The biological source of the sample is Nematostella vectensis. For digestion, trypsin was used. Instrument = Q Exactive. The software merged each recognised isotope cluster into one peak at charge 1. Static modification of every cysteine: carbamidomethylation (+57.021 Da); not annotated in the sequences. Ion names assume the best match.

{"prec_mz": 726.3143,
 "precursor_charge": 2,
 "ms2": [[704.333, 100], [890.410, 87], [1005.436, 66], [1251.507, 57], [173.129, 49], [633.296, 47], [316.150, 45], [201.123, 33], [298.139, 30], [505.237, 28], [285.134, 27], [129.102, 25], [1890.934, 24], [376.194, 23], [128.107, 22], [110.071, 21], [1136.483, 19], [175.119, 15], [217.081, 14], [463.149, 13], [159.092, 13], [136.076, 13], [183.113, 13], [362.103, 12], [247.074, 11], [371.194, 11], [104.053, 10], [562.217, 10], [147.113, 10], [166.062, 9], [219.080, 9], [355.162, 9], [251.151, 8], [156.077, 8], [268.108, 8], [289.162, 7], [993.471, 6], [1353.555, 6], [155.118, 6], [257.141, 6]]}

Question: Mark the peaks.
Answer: y(1) +R = 175.12; y(2) +N = 289.16; y(3) +S = 376.19; y(4) +E = 505.24; y(5) +Q = 633.30; y(6) +A = 704.33; y(7) +W = 890.41; y(8) +D = 1005.44; y(9) +M = 1136.48; y(10) +D = 1251.51; b(2) +VT = 201.12; b(3) +D = 316.15; b(5) +MD = 562.22; b(2)-H2O = 183.11; b(3)-H2O = 298.14; a(2) = 173.13; internal-TD = 217.08; internal-DM-CO = 219.08; internal-DM = 247.07; internal-DMD = 362.10; internal-TDMD = 463.15; immonium M = 104.05; immonium W = 159.09

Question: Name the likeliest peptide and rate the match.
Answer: VTDMDWAQESNR
Confidence in the match: firm
Competing matches: none

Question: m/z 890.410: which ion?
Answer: You are looking at y(7) at m/z 890.410, which corresponds to the last 7 residues (WAQESNR), charge 1+.

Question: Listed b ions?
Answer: b2, b3 and b5.

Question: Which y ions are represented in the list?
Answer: y1, y2, y3, y4, y5, y6, y7, y8, y9 and y10.